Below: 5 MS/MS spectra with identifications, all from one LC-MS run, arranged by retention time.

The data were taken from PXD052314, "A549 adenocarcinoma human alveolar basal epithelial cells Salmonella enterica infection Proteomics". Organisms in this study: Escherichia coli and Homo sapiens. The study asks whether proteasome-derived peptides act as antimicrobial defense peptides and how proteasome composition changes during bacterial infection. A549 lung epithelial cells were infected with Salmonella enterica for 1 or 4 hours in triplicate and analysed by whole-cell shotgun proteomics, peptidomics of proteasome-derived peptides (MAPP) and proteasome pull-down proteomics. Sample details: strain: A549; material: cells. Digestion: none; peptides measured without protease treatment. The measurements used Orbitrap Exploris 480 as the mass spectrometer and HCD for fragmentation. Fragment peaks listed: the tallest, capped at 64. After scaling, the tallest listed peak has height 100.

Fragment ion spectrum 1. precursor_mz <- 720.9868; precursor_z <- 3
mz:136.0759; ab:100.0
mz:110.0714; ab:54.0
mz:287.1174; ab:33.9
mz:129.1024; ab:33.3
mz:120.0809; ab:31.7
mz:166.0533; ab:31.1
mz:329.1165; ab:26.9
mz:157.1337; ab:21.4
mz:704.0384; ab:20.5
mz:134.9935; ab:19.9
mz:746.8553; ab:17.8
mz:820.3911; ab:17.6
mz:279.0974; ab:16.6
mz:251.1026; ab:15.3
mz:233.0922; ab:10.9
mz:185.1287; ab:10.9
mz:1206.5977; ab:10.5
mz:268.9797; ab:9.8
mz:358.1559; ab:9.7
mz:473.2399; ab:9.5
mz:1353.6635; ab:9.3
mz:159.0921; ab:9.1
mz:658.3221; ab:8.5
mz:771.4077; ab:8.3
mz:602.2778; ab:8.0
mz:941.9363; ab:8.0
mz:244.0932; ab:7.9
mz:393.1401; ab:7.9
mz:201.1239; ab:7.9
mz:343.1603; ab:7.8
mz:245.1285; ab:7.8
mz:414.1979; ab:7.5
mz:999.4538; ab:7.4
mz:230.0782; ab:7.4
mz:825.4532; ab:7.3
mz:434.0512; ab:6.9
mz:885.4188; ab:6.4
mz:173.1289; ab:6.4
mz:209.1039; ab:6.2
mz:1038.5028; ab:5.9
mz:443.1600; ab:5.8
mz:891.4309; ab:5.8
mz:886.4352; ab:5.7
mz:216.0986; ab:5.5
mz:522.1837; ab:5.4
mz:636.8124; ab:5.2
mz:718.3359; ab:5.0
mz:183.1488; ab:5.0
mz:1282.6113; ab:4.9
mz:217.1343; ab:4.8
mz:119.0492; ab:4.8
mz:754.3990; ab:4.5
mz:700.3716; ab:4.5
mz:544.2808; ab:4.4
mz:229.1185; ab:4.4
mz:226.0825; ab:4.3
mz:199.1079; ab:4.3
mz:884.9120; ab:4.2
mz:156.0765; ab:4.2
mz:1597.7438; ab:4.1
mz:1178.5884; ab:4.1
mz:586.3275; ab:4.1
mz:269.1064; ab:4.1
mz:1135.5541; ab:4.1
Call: YDNEFGYSNRVVDLMAHM
Estimated probability: 0.99
PTMs: none | Precursor mass error: -0.9 ppm | Stretches of unproven order: G6-Y7, S8-D13, L14-M15, H17-M18
Annotation:
mz:136.0759; ab:100.0; annotation:immonium Y
mz:110.0714; ab:54.0; annotation:immonium H
mz:287.1174; ab:33.9; annotation:y2
mz:129.1024; ab:33.3; annotation:unknown
mz:120.0809; ab:31.7; annotation:immonium F
mz:166.0533; ab:31.1; annotation:unknown
mz:329.1165; ab:26.9; annotation:unknown
mz:157.1337; ab:21.4; annotation:unknown
mz:704.0384; ab:20.5; annotation:unknown
mz:134.9935; ab:19.9; annotation:unknown
mz:746.8553; ab:17.8; annotation:y13++
mz:820.3911; ab:17.6; annotation:y14++
mz:279.0974; ab:16.6; annotation:b2
mz:251.1026; ab:15.3; annotation:a2
mz:233.0922; ab:10.9; annotation:unknown
mz:185.1287; ab:10.9; annotation:unknown
mz:1206.5977; ab:10.5; annotation:unknown
mz:268.9797; ab:9.8; annotation:unknown
mz:358.1559; ab:9.7; annotation:y3
mz:473.2399; ab:9.5; annotation:unknown
mz:1353.6635; ab:9.3; annotation:unknown
mz:159.0921; ab:9.1; annotation:unknown
mz:658.3221; ab:8.5; annotation:unknown
mz:771.4077; ab:8.3; annotation:unknown
mz:602.2778; ab:8.0; annotation:y5
mz:941.9363; ab:8.0; annotation:y16++
mz:244.0932; ab:7.9; annotation:int NE
mz:393.1401; ab:7.9; annotation:b3
mz:201.1239; ab:7.9; annotation:int DL-CO
mz:343.1603; ab:7.8; annotation:unknown
mz:245.1285; ab:7.8; annotation:unknown
mz:414.1979; ab:7.5; annotation:unknown
mz:999.4538; ab:7.4; annotation:y17++
mz:230.0782; ab:7.4; annotation:int DN
mz:825.4532; ab:7.3; annotation:unknown
mz:434.0512; ab:6.9; annotation:unknown
mz:885.4188; ab:6.4; annotation:y15++ 13C
mz:173.1289; ab:6.4; annotation:unknown
mz:209.1039; ab:6.2; annotation:int AH
mz:1038.5028; ab:5.9; annotation:unknown
mz:443.1600; ab:5.8; annotation:unknown
mz:891.4309; ab:5.8; annotation:unknown
mz:886.4352; ab:5.7; annotation:unknown
mz:216.0986; ab:5.5; annotation:int NE-CO
mz:522.1837; ab:5.4; annotation:b4
mz:636.8124; ab:5.2; annotation:y11++
mz:718.3359; ab:5.0; annotation:unknown
mz:183.1488; ab:5.0; annotation:unknown
mz:1282.6113; ab:4.9; annotation:unknown
mz:217.1343; ab:4.8; annotation:unknown
mz:119.0492; ab:4.8; annotation:unknown
mz:754.3990; ab:4.5; annotation:unknown
mz:700.3716; ab:4.5; annotation:unknown
mz:544.2808; ab:4.4; annotation:unknown
mz:229.1185; ab:4.4; annotation:int DL
mz:226.0825; ab:4.3; annotation:int NE-H2O
mz:199.1079; ab:4.3; annotation:unknown
mz:884.9120; ab:4.2; annotation:y15++
mz:156.0765; ab:4.2; annotation:unknown
mz:1597.7438; ab:4.1; annotation:unknown
mz:1178.5884; ab:4.1; annotation:unknown
mz:586.3275; ab:4.1; annotation:unknown
mz:269.1064; ab:4.1; annotation:y2-H2O
mz:1135.5541; ab:4.1; annotation:unknown

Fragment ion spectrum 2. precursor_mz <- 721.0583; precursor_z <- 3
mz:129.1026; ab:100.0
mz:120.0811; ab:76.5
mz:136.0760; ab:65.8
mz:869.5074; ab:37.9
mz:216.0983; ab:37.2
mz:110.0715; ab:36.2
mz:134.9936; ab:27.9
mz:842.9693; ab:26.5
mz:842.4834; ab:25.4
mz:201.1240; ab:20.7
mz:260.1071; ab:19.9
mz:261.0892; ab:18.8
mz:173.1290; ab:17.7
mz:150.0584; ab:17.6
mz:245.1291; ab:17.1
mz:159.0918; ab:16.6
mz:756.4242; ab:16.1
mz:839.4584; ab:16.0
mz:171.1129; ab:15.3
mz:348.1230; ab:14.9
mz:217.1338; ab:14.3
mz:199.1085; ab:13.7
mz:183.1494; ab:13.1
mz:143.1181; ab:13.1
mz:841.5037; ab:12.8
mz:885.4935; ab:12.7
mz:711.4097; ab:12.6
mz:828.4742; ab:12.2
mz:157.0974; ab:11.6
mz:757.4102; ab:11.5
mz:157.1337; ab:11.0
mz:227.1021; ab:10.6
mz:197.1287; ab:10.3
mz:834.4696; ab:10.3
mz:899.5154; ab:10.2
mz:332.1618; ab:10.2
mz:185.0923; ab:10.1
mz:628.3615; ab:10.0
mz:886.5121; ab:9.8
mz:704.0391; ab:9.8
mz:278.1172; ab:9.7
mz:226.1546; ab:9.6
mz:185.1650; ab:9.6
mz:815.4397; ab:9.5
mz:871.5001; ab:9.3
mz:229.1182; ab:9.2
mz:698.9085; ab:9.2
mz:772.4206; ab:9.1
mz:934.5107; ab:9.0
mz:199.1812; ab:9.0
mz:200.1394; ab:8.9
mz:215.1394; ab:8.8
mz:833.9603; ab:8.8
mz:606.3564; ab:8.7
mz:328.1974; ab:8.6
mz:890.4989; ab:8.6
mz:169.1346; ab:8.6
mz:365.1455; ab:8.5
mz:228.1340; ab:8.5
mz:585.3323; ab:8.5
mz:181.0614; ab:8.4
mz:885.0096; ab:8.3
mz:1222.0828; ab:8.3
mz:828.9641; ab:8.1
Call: GLGRLMQIKNQISPFISQM
Estimated probability: 0.99
PTMs: none | Precursor mass error: -0.8 ppm | Stretches of unproven order: G1-L2, R4-M6, K9-F15
Annotation:
mz:129.1026; ab:100.0; annotation:unknown
mz:120.0811; ab:76.5; annotation:immonium F
mz:136.0760; ab:65.8; annotation:unknown
mz:869.5074; ab:37.9; annotation:b8
mz:216.0983; ab:37.2; annotation:unknown
mz:110.0715; ab:36.2; annotation:unknown
mz:134.9936; ab:27.9; annotation:unknown
mz:842.9693; ab:26.5; annotation:unknown
mz:842.4834; ab:25.4; annotation:b15++
mz:201.1240; ab:20.7; annotation:unknown
mz:260.1071; ab:19.9; annotation:y2-H2O
mz:261.0892; ab:18.8; annotation:y2-NH3
mz:173.1290; ab:17.7; annotation:unknown
mz:150.0584; ab:17.6; annotation:y1
mz:245.1291; ab:17.1; annotation:unknown
mz:159.0918; ab:16.6; annotation:unknown
mz:756.4242; ab:16.1; annotation:b7
mz:839.4584; ab:16.0; annotation:unknown
mz:171.1129; ab:15.3; annotation:b2
mz:348.1230; ab:14.9; annotation:y3-NH3
mz:217.1338; ab:14.3; annotation:unknown
mz:199.1085; ab:13.7; annotation:unknown
mz:183.1494; ab:13.1; annotation:unknown
mz:143.1181; ab:13.1; annotation:a2
mz:841.5037; ab:12.8; annotation:a8
mz:885.4935; ab:12.7; annotation:unknown
mz:711.4097; ab:12.6; annotation:b13-H2O++
mz:828.4742; ab:12.2; annotation:unknown
mz:157.0974; ab:11.6; annotation:unknown
mz:757.4102; ab:11.5; annotation:unknown
mz:157.1337; ab:11.0; annotation:unknown
mz:227.1021; ab:10.6; annotation:unknown
mz:197.1287; ab:10.3; annotation:unknown
mz:834.4696; ab:10.3; annotation:b15-NH3++ 13C
mz:899.5154; ab:10.2; annotation:unknown
mz:332.1618; ab:10.2; annotation:int SPF
mz:185.0923; ab:10.1; annotation:unknown
mz:628.3615; ab:10.0; annotation:b6
mz:886.5121; ab:9.8; annotation:unknown
mz:704.0391; ab:9.8; annotation:unknown
mz:278.1172; ab:9.7; annotation:y2
mz:226.1546; ab:9.6; annotation:unknown
mz:185.1650; ab:9.6; annotation:unknown
mz:815.4397; ab:9.5; annotation:unknown
mz:871.5001; ab:9.3; annotation:unknown
mz:229.1182; ab:9.2; annotation:unknown
mz:698.9085; ab:9.2; annotation:unknown
mz:772.4206; ab:9.1; annotation:unknown
mz:934.5107; ab:9.0; annotation:unknown
mz:199.1812; ab:9.0; annotation:unknown
mz:200.1394; ab:8.9; annotation:a3
mz:215.1394; ab:8.8; annotation:unknown
mz:833.9603; ab:8.8; annotation:b15-NH3++
mz:606.3564; ab:8.7; annotation:unknown
mz:328.1974; ab:8.6; annotation:unknown
mz:890.4989; ab:8.6; annotation:b16-NH3++
mz:169.1346; ab:8.6; annotation:unknown
mz:365.1455; ab:8.5; annotation:y3
mz:228.1340; ab:8.5; annotation:b3
mz:585.3323; ab:8.5; annotation:unknown
mz:181.0614; ab:8.4; annotation:unknown
mz:885.0096; ab:8.3; annotation:unknown
mz:1222.0828; ab:8.3; annotation:unknown
mz:828.9641; ab:8.1; annotation:unknown

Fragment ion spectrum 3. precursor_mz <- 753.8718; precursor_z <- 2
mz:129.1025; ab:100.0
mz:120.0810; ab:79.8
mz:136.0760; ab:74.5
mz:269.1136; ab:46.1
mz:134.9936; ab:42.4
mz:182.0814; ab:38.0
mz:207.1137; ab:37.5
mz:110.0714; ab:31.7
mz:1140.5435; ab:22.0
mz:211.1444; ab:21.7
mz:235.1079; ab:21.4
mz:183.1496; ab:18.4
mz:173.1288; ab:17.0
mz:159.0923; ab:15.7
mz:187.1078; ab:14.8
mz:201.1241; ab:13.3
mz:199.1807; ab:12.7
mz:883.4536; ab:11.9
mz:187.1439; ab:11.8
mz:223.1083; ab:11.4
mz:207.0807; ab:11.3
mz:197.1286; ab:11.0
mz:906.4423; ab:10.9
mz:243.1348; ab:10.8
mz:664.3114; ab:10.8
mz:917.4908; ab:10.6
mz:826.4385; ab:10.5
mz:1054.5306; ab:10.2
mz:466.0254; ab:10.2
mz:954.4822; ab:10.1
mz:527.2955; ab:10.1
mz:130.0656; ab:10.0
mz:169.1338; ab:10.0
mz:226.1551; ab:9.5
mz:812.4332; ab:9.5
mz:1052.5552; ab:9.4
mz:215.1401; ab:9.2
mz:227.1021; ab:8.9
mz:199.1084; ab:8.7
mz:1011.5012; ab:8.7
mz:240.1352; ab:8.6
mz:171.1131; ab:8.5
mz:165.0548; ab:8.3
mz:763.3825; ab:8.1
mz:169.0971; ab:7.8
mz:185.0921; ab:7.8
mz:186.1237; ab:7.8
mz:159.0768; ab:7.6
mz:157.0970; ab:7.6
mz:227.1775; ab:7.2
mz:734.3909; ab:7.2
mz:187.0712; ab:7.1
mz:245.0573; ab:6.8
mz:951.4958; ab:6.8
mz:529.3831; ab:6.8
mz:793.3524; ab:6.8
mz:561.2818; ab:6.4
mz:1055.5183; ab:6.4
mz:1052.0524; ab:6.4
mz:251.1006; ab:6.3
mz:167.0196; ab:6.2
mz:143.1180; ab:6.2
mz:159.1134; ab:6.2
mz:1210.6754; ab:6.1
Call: SFLEKFMAGEVSY-(amid)
Estimated probability: 0.90
PTMs: amidation on the C-terminus | Precursor mass error: +4.4 ppm | Stretches of unproven order: S1-F2, L3-M7, V11-Y13
Annotation:
mz:129.1025; ab:100.0; annotation:unknown
mz:120.0810; ab:79.8; annotation:immonium F
mz:136.0760; ab:74.5; annotation:immonium Y
mz:269.1136; ab:46.1; annotation:unknown
mz:134.9936; ab:42.4; annotation:unknown
mz:182.0814; ab:38.0; annotation:unknown
mz:207.1137; ab:37.5; annotation:a2
mz:110.0714; ab:31.7; annotation:unknown
mz:1140.5435; ab:22.0; annotation:b10
mz:211.1444; ab:21.7; annotation:unknown
mz:235.1079; ab:21.4; annotation:b2
mz:183.1496; ab:18.4; annotation:unknown
mz:173.1288; ab:17.0; annotation:unknown
mz:159.0923; ab:15.7; annotation:unknown
mz:187.1078; ab:14.8; annotation:unknown
mz:201.1241; ab:13.3; annotation:unknown
mz:199.1807; ab:12.7; annotation:unknown
mz:883.4536; ab:11.9; annotation:b7
mz:187.1439; ab:11.8; annotation:unknown
mz:223.1083; ab:11.4; annotation:unknown
mz:207.0807; ab:11.3; annotation:unknown
mz:197.1286; ab:11.0; annotation:unknown
mz:906.4423; ab:10.9; annotation:unknown
mz:243.1348; ab:10.8; annotation:unknown
mz:664.3114; ab:10.8; annotation:unknown
mz:917.4908; ab:10.6; annotation:unknown
mz:826.4385; ab:10.5; annotation:unknown
mz:1054.5306; ab:10.2; annotation:unknown
mz:466.0254; ab:10.2; annotation:unknown
mz:954.4822; ab:10.1; annotation:b8
mz:527.2955; ab:10.1; annotation:unknown
mz:130.0656; ab:10.0; annotation:unknown
mz:169.1338; ab:10.0; annotation:unknown
mz:226.1551; ab:9.5; annotation:unknown
mz:812.4332; ab:9.5; annotation:unknown
mz:1052.5552; ab:9.4; annotation:unknown
mz:215.1401; ab:9.2; annotation:unknown
mz:227.1021; ab:8.9; annotation:unknown
mz:199.1084; ab:8.7; annotation:unknown
mz:1011.5012; ab:8.7; annotation:b9
mz:240.1352; ab:8.6; annotation:unknown
mz:171.1131; ab:8.5; annotation:unknown
mz:165.0548; ab:8.3; annotation:unknown
mz:763.3825; ab:8.1; annotation:unknown
mz:169.0971; ab:7.8; annotation:unknown
mz:185.0921; ab:7.8; annotation:unknown
mz:186.1237; ab:7.8; annotation:unknown
mz:159.0768; ab:7.6; annotation:unknown
mz:157.0970; ab:7.6; annotation:unknown
mz:227.1775; ab:7.2; annotation:unknown
mz:734.3909; ab:7.2; annotation:b6-H2O
mz:187.0712; ab:7.1; annotation:unknown
mz:245.0573; ab:6.8; annotation:unknown
mz:951.4958; ab:6.8; annotation:unknown
mz:529.3831; ab:6.8; annotation:unknown
mz:793.3524; ab:6.8; annotation:unknown
mz:561.2818; ab:6.4; annotation:unknown
mz:1055.5183; ab:6.4; annotation:unknown
mz:1052.0524; ab:6.4; annotation:unknown
mz:251.1006; ab:6.3; annotation:unknown
mz:167.0196; ab:6.2; annotation:unknown
mz:143.1180; ab:6.2; annotation:unknown
mz:159.1134; ab:6.2; annotation:unknown
mz:1210.6754; ab:6.1; annotation:unknown

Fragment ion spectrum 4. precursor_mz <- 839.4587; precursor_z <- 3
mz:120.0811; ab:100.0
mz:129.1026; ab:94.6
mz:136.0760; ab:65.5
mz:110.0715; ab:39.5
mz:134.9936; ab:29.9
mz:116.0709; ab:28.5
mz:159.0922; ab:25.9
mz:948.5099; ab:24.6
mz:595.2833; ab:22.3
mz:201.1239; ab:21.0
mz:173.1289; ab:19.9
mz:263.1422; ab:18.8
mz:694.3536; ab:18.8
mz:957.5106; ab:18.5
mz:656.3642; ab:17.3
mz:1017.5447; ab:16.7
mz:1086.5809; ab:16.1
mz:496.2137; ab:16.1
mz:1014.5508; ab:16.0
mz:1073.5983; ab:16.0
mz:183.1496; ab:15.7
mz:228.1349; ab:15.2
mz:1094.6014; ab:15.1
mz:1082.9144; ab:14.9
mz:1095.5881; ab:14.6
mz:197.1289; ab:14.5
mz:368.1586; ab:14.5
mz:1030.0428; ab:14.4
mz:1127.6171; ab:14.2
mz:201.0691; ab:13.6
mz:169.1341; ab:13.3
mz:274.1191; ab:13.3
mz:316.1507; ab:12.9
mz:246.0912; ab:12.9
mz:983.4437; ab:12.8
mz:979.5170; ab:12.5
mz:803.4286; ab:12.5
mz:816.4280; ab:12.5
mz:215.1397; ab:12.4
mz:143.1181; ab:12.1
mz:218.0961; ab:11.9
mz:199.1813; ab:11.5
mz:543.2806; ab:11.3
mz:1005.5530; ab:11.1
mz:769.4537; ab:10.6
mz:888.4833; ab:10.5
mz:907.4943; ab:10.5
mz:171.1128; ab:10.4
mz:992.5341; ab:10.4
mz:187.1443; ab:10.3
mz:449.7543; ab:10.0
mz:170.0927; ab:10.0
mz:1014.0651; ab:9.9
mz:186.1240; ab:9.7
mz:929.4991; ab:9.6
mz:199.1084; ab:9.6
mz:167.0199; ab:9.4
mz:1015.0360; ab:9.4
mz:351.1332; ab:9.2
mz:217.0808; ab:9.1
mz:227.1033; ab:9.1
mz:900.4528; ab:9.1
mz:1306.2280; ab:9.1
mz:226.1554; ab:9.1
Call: LSDVQLIKTGDKVGASEATLLNML
Estimated probability: 0.90
PTMs: none | Precursor mass error: -1.0 ppm | Stretches of unproven order: L1-S2, V4-Q5, K8-T19, L21-N22, M23-L24
Annotation:
mz:120.0811; ab:100.0; annotation:unknown
mz:129.1026; ab:94.6; annotation:unknown
mz:136.0760; ab:65.5; annotation:unknown
mz:110.0715; ab:39.5; annotation:unknown
mz:134.9936; ab:29.9; annotation:unknown
mz:116.0709; ab:28.5; annotation:unknown
mz:159.0922; ab:25.9; annotation:unknown
mz:948.5099; ab:24.6; annotation:b19-H2O++
mz:595.2833; ab:22.3; annotation:unknown
mz:201.1239; ab:21.0; annotation:b2
mz:173.1289; ab:19.9; annotation:a2
mz:263.1422; ab:18.8; annotation:y2
mz:694.3536; ab:18.8; annotation:unknown
mz:957.5106; ab:18.5; annotation:b19++
mz:656.3642; ab:17.3; annotation:b6
mz:1017.5447; ab:16.7; annotation:unknown
mz:1086.5809; ab:16.1; annotation:unknown
mz:496.2137; ab:16.1; annotation:unknown
mz:1014.5508; ab:16.0; annotation:unknown
mz:1073.5983; ab:16.0; annotation:unknown
mz:183.1496; ab:15.7; annotation:unknown
mz:228.1349; ab:15.2; annotation:unknown
mz:1094.6014; ab:15.1; annotation:unknown
mz:1082.9144; ab:14.9; annotation:unknown
mz:1095.5881; ab:14.6; annotation:unknown
mz:197.1289; ab:14.5; annotation:unknown
mz:368.1586; ab:14.5; annotation:unknown
mz:1030.0428; ab:14.4; annotation:unknown
mz:1127.6171; ab:14.2; annotation:b22++
mz:201.0691; ab:13.6; annotation:unknown
mz:169.1341; ab:13.3; annotation:unknown
mz:274.1191; ab:13.3; annotation:unknown
mz:316.1507; ab:12.9; annotation:b3
mz:246.0912; ab:12.9; annotation:unknown
mz:983.4437; ab:12.8; annotation:unknown
mz:979.5170; ab:12.5; annotation:unknown
mz:803.4286; ab:12.5; annotation:unknown
mz:816.4280; ab:12.5; annotation:unknown
mz:215.1397; ab:12.4; annotation:unknown
mz:143.1181; ab:12.1; annotation:unknown
mz:218.0961; ab:11.9; annotation:unknown
mz:199.1813; ab:11.5; annotation:unknown
mz:543.2806; ab:11.3; annotation:b5
mz:1005.5530; ab:11.1; annotation:b20-NH3++
mz:769.4537; ab:10.6; annotation:b7
mz:888.4833; ab:10.5; annotation:unknown
mz:907.4943; ab:10.5; annotation:unknown
mz:171.1128; ab:10.4; annotation:unknown
mz:992.5341; ab:10.4; annotation:unknown
mz:187.1443; ab:10.3; annotation:unknown
mz:449.7543; ab:10.0; annotation:unknown
mz:170.0927; ab:10.0; annotation:unknown
mz:1014.0651; ab:9.9; annotation:b20++
mz:186.1240; ab:9.7; annotation:unknown
mz:929.4991; ab:9.6; annotation:unknown
mz:199.1084; ab:9.6; annotation:unknown
mz:167.0199; ab:9.4; annotation:unknown
mz:1015.0360; ab:9.4; annotation:unknown
mz:351.1332; ab:9.2; annotation:unknown
mz:217.0808; ab:9.1; annotation:unknown
mz:227.1033; ab:9.1; annotation:unknown
mz:900.4528; ab:9.1; annotation:unknown
mz:1306.2280; ab:9.1; annotation:unknown
mz:226.1554; ab:9.1; annotation:unknown

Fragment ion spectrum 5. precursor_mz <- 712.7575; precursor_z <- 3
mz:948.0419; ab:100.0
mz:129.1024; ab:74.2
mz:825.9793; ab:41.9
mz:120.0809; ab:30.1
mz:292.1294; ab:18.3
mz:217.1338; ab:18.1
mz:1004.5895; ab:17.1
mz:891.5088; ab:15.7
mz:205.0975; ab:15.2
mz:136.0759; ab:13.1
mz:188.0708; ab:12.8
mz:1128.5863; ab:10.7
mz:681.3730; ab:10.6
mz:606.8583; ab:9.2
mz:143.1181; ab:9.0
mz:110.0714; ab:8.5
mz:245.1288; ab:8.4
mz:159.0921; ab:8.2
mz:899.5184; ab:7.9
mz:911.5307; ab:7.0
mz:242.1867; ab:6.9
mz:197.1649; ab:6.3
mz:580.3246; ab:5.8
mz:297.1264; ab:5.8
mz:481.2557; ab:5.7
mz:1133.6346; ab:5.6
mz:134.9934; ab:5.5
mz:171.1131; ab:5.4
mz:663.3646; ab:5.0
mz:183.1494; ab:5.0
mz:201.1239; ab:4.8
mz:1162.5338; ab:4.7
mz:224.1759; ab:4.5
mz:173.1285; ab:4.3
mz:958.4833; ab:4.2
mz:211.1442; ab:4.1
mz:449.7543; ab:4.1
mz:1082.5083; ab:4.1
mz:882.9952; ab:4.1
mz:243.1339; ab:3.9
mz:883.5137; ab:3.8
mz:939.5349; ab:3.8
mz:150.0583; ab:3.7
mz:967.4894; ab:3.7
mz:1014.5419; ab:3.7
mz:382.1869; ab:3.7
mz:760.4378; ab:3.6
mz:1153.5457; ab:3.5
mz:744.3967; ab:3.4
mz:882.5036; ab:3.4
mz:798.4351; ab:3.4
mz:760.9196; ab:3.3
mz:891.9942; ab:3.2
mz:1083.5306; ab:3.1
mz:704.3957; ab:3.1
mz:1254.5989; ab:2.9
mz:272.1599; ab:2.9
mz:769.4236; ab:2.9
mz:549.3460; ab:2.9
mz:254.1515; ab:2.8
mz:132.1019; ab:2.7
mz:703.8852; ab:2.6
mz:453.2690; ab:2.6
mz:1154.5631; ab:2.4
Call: KLPFPIIDDRNRELAILL
Estimated probability: 0.90
PTMs: none | Precursor mass error: +1.9 ppm | Stretches of unproven order: P5-D8, R10-L17
Annotation:
mz:948.0419; ab:100.0; annotation:y16++
mz:129.1024; ab:74.2; annotation:unknown
mz:825.9793; ab:41.9; annotation:y14++
mz:120.0809; ab:30.1; annotation:immonium F
mz:292.1294; ab:18.3; annotation:unknown
mz:217.1338; ab:18.1; annotation:unknown
mz:1004.5895; ab:17.1; annotation:y17++
mz:891.5088; ab:15.7; annotation:unknown
mz:205.0975; ab:15.2; annotation:unknown
mz:136.0759; ab:13.1; annotation:unknown
mz:188.0708; ab:12.8; annotation:unknown
mz:1128.5863; ab:10.7; annotation:unknown
mz:681.3730; ab:10.6; annotation:unknown
mz:606.8583; ab:9.2; annotation:y10++
mz:143.1181; ab:9.0; annotation:unknown
mz:110.0714; ab:8.5; annotation:unknown
mz:245.1288; ab:8.4; annotation:unknown
mz:159.0921; ab:8.2; annotation:unknown
mz:899.5184; ab:7.9; annotation:y15++
mz:911.5307; ab:7.0; annotation:unknown
mz:242.1867; ab:6.9; annotation:b2
mz:197.1649; ab:6.3; annotation:unknown
mz:580.3246; ab:5.8; annotation:unknown
mz:297.1264; ab:5.8; annotation:unknown
mz:481.2557; ab:5.7; annotation:unknown
mz:1133.6346; ab:5.6; annotation:unknown
mz:134.9934; ab:5.5; annotation:unknown
mz:171.1131; ab:5.4; annotation:unknown
mz:663.3646; ab:5.0; annotation:unknown
mz:183.1494; ab:5.0; annotation:unknown
mz:201.1239; ab:4.8; annotation:unknown
mz:1162.5338; ab:4.7; annotation:unknown
mz:224.1759; ab:4.5; annotation:b2-H2O
mz:173.1285; ab:4.3; annotation:unknown
mz:958.4833; ab:4.2; annotation:unknown
mz:211.1442; ab:4.1; annotation:unknown
mz:449.7543; ab:4.1; annotation:unknown
mz:1082.5083; ab:4.1; annotation:unknown
mz:882.9952; ab:4.1; annotation:unknown
mz:243.1339; ab:3.9; annotation:unknown
mz:883.5137; ab:3.8; annotation:unknown
mz:939.5349; ab:3.8; annotation:y16-NH3++
mz:150.0583; ab:3.7; annotation:unknown
mz:967.4894; ab:3.7; annotation:unknown
mz:1014.5419; ab:3.7; annotation:unknown
mz:382.1869; ab:3.7; annotation:unknown
mz:760.4378; ab:3.6; annotation:unknown
mz:1153.5457; ab:3.5; annotation:unknown
mz:744.3967; ab:3.4; annotation:unknown
mz:882.5036; ab:3.4; annotation:unknown
mz:798.4351; ab:3.4; annotation:unknown
mz:760.9196; ab:3.3; annotation:unknown
mz:891.9942; ab:3.2; annotation:unknown
mz:1083.5306; ab:3.1; annotation:unknown
mz:704.3957; ab:3.1; annotation:unknown
mz:1254.5989; ab:2.9; annotation:unknown
mz:272.1599; ab:2.9; annotation:unknown
mz:769.4236; ab:2.9; annotation:unknown
mz:549.3460; ab:2.9; annotation:y9++
mz:254.1515; ab:2.8; annotation:unknown
mz:132.1019; ab:2.7; annotation:y1
mz:703.8852; ab:2.6; annotation:unknown
mz:453.2690; ab:2.6; annotation:unknown
mz:1154.5631; ab:2.4; annotation:unknown
Further peaks fit a co-eluting peptide: GLTADARLLCNFM [z=2] - 150.0583 is y1 | 171.1131 is b2 | 272.1599 is b3 | 297.1264 is y2 | 911.5307 is b9 | 967.4894 is y8 | 1014.5419 is b10 | 1082.5083 is y9 | 1128.5863 is b11 | 1153.5457 is y10 | 1254.5989 is y11